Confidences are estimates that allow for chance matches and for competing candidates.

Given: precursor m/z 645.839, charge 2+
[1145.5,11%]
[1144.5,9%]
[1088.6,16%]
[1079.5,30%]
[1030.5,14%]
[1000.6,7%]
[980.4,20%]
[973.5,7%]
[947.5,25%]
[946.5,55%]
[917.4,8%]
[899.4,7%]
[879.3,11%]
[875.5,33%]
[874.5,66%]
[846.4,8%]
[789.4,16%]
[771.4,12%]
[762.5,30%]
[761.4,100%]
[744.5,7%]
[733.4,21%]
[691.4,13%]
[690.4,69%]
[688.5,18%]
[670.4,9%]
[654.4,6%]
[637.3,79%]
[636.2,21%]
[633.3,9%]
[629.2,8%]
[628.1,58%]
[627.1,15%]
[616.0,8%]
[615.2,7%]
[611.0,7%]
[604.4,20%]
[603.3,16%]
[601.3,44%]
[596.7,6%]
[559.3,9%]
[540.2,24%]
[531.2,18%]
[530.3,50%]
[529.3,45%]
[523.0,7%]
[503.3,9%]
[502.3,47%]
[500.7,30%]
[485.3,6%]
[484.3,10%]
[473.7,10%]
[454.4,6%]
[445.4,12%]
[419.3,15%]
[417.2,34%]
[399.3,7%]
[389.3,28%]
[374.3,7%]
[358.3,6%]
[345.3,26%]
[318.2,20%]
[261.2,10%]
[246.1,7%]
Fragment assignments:
261.2: y2+ +NK
374.3: y3+ +L
445.4: y4+ +A
502.3: y5+ +G
603.3: y6+ +T
690.4: y7+ +S
761.4: y8+ +A
874.5: y9+ +I
973.5: y10+ +V
1088.6: y11+ +D
318.2: b3+ +MAD
417.2: b4+ +V
530.3: b5+ +I
601.3: b6+ +A
688.5: b7+ +S
789.4: b8+ +T
846.4: b9+ +G
917.4: b10+ +A
1030.5: b11+ +L
1144.5: b12+ +N
484.3: y5-H2O+
744.5: y8-NH3+
399.3: b4-H2O+
670.4: b7-H2O+
771.4: b8-H2O+
899.4: b10-H2O+
389.3: a4+
637.3: precursor-H2O++
503.3: y5+ M+1
531.2: b5+ M+1
691.4: y7+ M+1
762.5: y8+ M+1
875.5: y9+ M+1
Top hit: MADVIASTGALNK
Conf.: confident, 99%
Alternative assignments: none in contention
Mods: none
Molecular formula: C54H95N15O19S
Matched intensity: 61%
Order not shown by the fragments: M1-A2

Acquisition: Organisms in this study: Bathymodiolus thermophilus and Bathymodiolus azoricus. Sample conditions: material: gill tissue. Digestion was done with trypsin. Low-resolution MS/MS; allow 0.5 m/z on fragment masses.